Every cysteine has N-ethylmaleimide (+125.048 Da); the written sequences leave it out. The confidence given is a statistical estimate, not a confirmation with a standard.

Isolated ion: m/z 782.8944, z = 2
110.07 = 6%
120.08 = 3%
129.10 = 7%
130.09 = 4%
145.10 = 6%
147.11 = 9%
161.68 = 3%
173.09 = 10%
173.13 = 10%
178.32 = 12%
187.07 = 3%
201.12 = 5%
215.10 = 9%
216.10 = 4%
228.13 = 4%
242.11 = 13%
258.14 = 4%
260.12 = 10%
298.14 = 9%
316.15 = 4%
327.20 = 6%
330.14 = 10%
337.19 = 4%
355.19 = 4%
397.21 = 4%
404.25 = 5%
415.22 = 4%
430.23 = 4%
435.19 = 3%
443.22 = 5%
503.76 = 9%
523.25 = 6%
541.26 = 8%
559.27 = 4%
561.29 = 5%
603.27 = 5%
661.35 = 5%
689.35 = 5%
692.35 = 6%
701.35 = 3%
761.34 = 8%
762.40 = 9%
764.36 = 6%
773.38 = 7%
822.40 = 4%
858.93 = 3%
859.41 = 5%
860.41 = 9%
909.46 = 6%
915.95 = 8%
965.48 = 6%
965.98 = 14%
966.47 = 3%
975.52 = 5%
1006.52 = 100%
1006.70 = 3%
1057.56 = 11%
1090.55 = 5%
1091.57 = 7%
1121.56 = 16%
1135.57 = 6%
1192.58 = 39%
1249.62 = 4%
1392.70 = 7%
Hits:
* TASLGEPFTGAESAVK: 99%
Mods: none
Calculated mass: 1563.7781 Da
Mass error: -2.4 ppm
Backbone bonds with an ion: 10 of 15
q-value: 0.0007
Marked peaks:
147.11  y1
404.25  y4
661.35  y7
762.40  y8
909.46  y9
1006.52  y10
503.76  y10++
1135.57  y11
1192.58  y12
1392.70  y14
173.09  b2
260.12  b3
430.23  b5
559.27  b6
129.10  y1-H2O
130.09  y1-NH3
242.11  b3-H2O
355.19  b4-H2O
541.26  b6-H2O
145.10  a2
173.13  int. SL-CO
187.07  int. GE
201.12  int. SL
258.14  int. SLG
397.21  int. LGEP
120.08  imm. F

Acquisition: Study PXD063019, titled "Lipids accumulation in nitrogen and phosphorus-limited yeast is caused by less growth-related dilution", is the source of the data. Species in the dataset: Yarrowia lipolytica and Rhodotorula toruloides. Sample conditions: strain: IFO0880; material: cells; method: label-free data-dependent acquisition, Orbitrap Fusion Lumos. Cleavage enzyme: trypsin. Fragmentation: HCD.